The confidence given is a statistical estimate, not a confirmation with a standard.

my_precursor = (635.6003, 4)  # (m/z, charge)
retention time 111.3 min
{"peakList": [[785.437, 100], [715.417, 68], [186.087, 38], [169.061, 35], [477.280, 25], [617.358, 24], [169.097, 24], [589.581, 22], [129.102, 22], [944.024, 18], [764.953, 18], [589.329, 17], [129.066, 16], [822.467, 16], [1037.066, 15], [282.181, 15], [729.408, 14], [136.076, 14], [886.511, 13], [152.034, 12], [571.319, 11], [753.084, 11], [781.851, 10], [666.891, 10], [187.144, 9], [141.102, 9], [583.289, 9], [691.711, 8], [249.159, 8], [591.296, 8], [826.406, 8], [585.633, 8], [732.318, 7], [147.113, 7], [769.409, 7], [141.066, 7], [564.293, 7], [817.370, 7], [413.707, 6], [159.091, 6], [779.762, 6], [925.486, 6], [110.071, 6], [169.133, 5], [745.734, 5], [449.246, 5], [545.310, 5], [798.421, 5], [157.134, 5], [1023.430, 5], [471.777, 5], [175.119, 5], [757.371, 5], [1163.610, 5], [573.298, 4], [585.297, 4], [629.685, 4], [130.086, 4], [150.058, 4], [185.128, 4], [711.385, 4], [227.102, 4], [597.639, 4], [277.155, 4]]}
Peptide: GQPALWDKDVPVYKPRTLATQR (almost certain)
Molecular formula: C115H183N33O32 | Mass error: +0.6 ppm | Matched intensity: 71% | Backbone bonds with an ion: 13 of 21 | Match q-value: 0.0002 | Protein: Choline dehydrogenase, mitochondrial (CHDH, Q8NE62)
Annotated peaks: 136.076 is immonium Y, 141.102 is internal PA-CO, 157.134 is internal AL-CO, 159.091 is immonium W, 169.061 is b2-NH3, 169.097 is internal PA, 175.119 is y1, 185.128 is internal AL, 186.087 is b2, 282.181 is internal PAL, 449.246 is b5-H2O, 471.777 is y8++, 477.280 is y12+++, 571.319 is y5-NH3, 583.289 is internal PALWD, 589.329 is y20++++, 589.581 is y20++++ 13C, 617.358 is y10++, 629.685 is y16+++, 666.891 is y11++, 691.711 is y17+++, 711.385 is internal PALWDK, 715.417 is y12++, 729.408 is y18+++, 753.084 is y19+++, 764.953 is y13++, 785.437 is y20+++, 822.467 is y14++, 886.511 is y15++, 944.024 is y16++, 1037.066 is y17++

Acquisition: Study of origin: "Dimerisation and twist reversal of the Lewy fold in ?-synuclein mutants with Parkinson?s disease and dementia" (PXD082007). In terms of species, the sample is from Homo sapiens. Experimental condition: material: brain; extract: sarkosyl-insoluble fraction; clinical group: Parkinson's disease; method: label-free LC-MS/MS, Q Exactive Plus. enzyme=trypsin. Fragmentation used: HCD.